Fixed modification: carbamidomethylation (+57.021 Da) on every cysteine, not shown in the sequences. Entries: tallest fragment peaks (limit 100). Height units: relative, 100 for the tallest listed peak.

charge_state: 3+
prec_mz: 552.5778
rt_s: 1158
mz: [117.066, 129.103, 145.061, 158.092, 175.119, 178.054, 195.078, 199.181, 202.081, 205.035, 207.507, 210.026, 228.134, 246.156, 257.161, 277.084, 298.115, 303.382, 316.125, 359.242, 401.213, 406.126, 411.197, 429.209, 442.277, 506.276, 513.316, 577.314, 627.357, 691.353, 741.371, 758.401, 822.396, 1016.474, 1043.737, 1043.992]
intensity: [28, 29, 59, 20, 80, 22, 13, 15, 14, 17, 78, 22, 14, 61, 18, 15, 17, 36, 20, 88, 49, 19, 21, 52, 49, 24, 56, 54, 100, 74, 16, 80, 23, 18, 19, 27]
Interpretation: SGGGGLM[+15.9949]EEMNAM[+15.9949]LAR (prob. 0.85); SGGGGLMEEM[+15.9949]NAM[+15.9949]LAR (prob. 0.15)
PTMs: oxidation on M7 and oxidation on M13
Formula: C64H110N20O25S3
Calculated monoisotopic mass: 1654.7113 Da
Precursor error: +0.2 ppm
Share of listed intensity explained: 75%
Cleavages seen: 11 of 15
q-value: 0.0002
Protein: Vasodilator-stimulated phosphoprotein (VASP, P50552)
Protein positions: 258-273
Neutral mass: 1654.712 Da
Order taken from the database: S1-G2, M7-E9
Interpreted peaks (best match): 117.07 is a2, 145.06 is b2, 158.09 is y1-NH3, 175.12 is y1, 202.08 is b3, 228.13 is internal GGL, 246.16 is y2, 277.08 is internal M[+15.9949]E, 298.12 is b5-H2O, 316.13 is b5, 359.24 is y3, 401.21 is a6, 406.13 is internal M[+15.9949]EE, 411.20 is b6-H2O, 429.21 is b6, 442.28 is y4-CH4SO, 506.28 is y4, 513.32 is y5-CH4SO, 577.31 is y5, 627.36 is y6-CH4SO, 691.35 is y6, 758.40 is y7-CH4SO, 822.40 is y7

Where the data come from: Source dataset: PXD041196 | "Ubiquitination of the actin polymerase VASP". This one is from Homo sapiens. Sample details: strain: HEK293; material: immunoprecipitated Myc-VASP gel band; genotype: overexpression of Myc-tagged human VASP; treatment: MG-132; dose: 10 µM; time: 1 h; extract: Myc immunoprecipitation. Enzymatic digestion was performed using trypsin. Tandem mass spectra were obtained on Q Exactive HF by means of HCD fragmentation.